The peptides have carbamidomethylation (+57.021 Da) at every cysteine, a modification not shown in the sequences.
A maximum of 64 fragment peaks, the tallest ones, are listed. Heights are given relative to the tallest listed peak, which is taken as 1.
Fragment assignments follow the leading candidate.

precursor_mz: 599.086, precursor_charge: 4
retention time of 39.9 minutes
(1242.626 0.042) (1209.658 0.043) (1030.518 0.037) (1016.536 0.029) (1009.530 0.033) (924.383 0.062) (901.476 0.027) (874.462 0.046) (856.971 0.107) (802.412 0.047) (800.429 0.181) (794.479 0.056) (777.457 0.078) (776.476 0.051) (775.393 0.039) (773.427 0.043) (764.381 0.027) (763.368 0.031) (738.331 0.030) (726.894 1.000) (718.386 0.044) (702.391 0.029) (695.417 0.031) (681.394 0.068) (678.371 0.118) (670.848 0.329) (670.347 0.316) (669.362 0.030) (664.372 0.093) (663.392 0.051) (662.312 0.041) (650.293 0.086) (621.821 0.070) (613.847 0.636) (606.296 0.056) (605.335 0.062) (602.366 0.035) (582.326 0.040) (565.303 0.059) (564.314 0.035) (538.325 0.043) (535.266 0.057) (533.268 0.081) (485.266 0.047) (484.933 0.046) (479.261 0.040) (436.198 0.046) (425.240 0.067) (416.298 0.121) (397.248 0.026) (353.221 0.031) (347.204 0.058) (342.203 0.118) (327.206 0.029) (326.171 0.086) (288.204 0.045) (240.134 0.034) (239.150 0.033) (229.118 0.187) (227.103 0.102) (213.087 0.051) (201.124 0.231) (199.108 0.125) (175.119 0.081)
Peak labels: {"y1+": 175.119, "y3+": 347.204, "y5+": 533.268, "y6+": 662.312, "y7+": 775.393, "y8+": 874.462, "y11++": 613.847, "y12++": 678.371, "y13++": 726.894, "y13+++": 484.933, "y14++": 800.429, "y15++": 856.971, "b5+": 582.326, "b6+": 681.394, "b7+": 794.479, "y11-NH3+": 1209.658, "y11-NH3++": 605.335, "y12-H2O++": 669.362, "y13-NH3++": 718.386, "b2-H2O+": 239.150, "b2-NH3+": 240.134, "b5-H2O+": 564.314, "b5-NH3+": 565.303, "b6-NH3+": 664.372, "b7-NH3+": 777.457, "internal PE-CO": 199.108, "internal PD": 213.087, "internal PE": 227.103, "internal PDI": 326.171, "internal PDIV": 425.240, "internal PDIVL": 538.325, "y13+++ M+1": 485.266}
Call: QKPDIVLFPEPVRVLEGETAR
P(correct): 0.99
Modified residues: none | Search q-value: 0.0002 | Observed mass: 2392.315 Da | Order not fixed by the main ion series: Q1-I5, P11-R13, G17-E18, T19-A20
Probable second peptide in the scan: DILHPPEVELDVTCR/3 at m/z 598.30, with b2+ 229.118, b3+ 342.203, y3+ 436.198, b4+ 479.261, y4+ 535.266, y5+ 650.293, b7+ 802.412, b8+ 901.476, b9+ 1030.518

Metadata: organism=Sus scrofa domesticus. Sample details: material: decellularized heart extracellular matrix hydrogel. Proteins were proteolysed with trypsin. Fragmentation: HCD; instrument: Q Exactive HF.